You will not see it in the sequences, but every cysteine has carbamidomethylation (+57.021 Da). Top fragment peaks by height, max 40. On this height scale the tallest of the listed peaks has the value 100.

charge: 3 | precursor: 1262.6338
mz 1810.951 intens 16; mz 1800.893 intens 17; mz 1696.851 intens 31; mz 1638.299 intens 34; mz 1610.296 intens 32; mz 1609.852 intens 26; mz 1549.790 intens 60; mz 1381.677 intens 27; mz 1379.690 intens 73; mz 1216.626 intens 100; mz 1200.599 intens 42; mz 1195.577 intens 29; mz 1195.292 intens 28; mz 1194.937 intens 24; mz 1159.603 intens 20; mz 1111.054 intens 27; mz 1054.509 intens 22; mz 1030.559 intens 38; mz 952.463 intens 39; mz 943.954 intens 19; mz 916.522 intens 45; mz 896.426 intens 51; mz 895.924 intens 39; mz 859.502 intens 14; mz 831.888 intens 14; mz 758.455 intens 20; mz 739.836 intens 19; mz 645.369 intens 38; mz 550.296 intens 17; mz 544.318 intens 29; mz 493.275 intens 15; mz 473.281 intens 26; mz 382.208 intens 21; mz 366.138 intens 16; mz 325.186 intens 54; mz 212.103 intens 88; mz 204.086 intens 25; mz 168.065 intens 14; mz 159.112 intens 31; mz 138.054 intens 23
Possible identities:
1) SVPNLGPAEQEQNHYLAQLFGLYGENGTLTAGGLAR: 90%
Monoisotopic mass: 3784.8809 Da
Precursor error: -0.4 ppm
Share of listed intensity explained: 63%
Backbone bonds with an ion: 14 of 35
Protein: Zinc transporter ZIP5 (SLC39A5, Q6ZMH5)
Protein's organism: Homo sapiens
Observed mass: 3784.880 Da
Assignments: 159.112 = a2; 212.103 = internal PN; 325.186 = internal PNL; 382.208 = internal PNLG; 473.281 = y5; 493.275 = b5-18; 544.318 = y6; 550.296 = b6-18; 645.369 = y7; 758.455 = y8; 859.502 = y9; 916.522 = y10; 1030.559 = y11; 1159.603 = y12; 1195.577 = b22-17^2; 1200.599 = y34^3; 1216.626 = y13; 1379.690 = y14; 1549.790 = y16; 1638.299 = y31^2; 1696.851 = y17

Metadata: Origin (species): Homo sapiens. Fragment ions were generated by HCD.